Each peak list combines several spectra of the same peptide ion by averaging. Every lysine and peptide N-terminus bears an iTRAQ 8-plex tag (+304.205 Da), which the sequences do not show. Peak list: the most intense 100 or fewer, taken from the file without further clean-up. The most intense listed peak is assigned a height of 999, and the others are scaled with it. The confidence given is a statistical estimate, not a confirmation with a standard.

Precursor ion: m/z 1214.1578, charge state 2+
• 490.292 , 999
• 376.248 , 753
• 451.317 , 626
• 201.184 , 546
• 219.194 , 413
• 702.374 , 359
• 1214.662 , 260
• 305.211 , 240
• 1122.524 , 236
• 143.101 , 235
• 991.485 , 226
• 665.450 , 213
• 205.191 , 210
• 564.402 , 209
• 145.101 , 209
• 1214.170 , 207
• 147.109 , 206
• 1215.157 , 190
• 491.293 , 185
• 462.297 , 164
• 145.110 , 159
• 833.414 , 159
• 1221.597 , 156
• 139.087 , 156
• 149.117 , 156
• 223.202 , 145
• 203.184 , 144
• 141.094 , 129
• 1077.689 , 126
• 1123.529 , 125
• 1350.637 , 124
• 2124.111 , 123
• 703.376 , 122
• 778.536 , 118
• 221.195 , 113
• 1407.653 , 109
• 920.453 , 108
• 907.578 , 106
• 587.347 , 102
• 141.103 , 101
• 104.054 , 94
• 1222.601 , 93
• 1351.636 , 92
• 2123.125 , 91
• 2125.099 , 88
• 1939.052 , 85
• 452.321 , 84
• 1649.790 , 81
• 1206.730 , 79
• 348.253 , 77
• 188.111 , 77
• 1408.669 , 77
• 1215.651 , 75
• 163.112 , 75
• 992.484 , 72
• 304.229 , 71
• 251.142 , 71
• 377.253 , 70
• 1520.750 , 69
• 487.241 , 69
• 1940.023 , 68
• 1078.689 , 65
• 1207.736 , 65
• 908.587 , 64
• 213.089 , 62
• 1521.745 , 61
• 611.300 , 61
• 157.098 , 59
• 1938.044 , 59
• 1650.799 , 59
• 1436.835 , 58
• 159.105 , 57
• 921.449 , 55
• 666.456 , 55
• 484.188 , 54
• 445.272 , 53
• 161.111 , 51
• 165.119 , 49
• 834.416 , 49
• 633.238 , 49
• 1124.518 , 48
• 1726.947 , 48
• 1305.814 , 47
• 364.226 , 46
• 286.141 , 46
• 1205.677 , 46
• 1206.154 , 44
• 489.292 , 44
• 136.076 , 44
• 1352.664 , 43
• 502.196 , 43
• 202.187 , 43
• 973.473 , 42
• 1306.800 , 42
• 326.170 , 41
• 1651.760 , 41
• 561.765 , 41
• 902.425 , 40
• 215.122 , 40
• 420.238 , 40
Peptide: ANPDMSAMVEGIELTLK [firm]
PTMs: only the fixed ones | Monoisotopic mass: 2426.3010 Da | Intensity explained: 64% | Cleavages seen: 16 of 16 | Protein match: Protein GrpE (grpE, P09372) | Protein positions: 112-128 | Protein's organism: Escherichia coli
Annotation:
| m/z | ion |
|---|---|
| 451.317 | y1 |
| 564.402 | y2 |
| 665.450 | y3 |
| 778.536 | y4 |
| 907.578 | y5 |
| 1077.689 | y7 |
| 1206.730 | y8 |
| 1305.814 | y9 |
| 1436.835 | y10 |
| 1938.044 | y15 |
| 376.248 | b1 |
| 490.292 | b2 |
| 587.347 | b3 |
| 702.374 | b4 |
| 833.414 | b5 |
| 920.453 | b6 |
| 991.485 | b7 |
| 1122.524 | b8 |
| 1221.597 | b9 |
| 1350.637 | b10 |
| 1407.653 | b11 |
| 1520.750 | b12 |
| 1649.790 | b13 |
| 902.425 | b6-H2O |
| 973.473 | b7-H2O |
| 348.253 | a1 |
| 462.297 | a2 |
| 1214.170 | parent 2+ |
| 213.089 | internal PD |
| 286.141 | internal VEG |
| 502.196 | internal PDMSA |
| 633.238 | internal PDMSAM |
| 104.054 | imm(M) |
| 305.211 | tag ion |
| 377.253 | b1 13C |
| 452.321 | y1 13C |
| 491.293 | b2 13C |
| 666.456 | y3 13C |
| 703.376 | b4 13C |
| 834.416 | b5 13C |
| 908.587 | y5 13C |
| 921.449 | b6 13C |
| 992.484 | b7 13C |
| 1078.689 | y7 13C |
| 1123.529 | b8 13C |
| 1124.518 | b8 13C2 |
| 1207.736 | y8 13C |
| 1214.662 | parent 2+ 13C |
| 1215.157 | parent 2+ 13C2 |
| 1215.651 | parent 2+ 13C3 |
| 1222.601 | b9 13C |
| 1306.800 | y9 13C |
| 1351.636 | b10 13C |
| 1408.669 | b11 13C |
| 1521.745 | b12 13C |
| 1650.799 | b13 13C |
| 1939.052 | y15 13C |

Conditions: The sample was obtained from Escherichia coli. These are HCD spectra.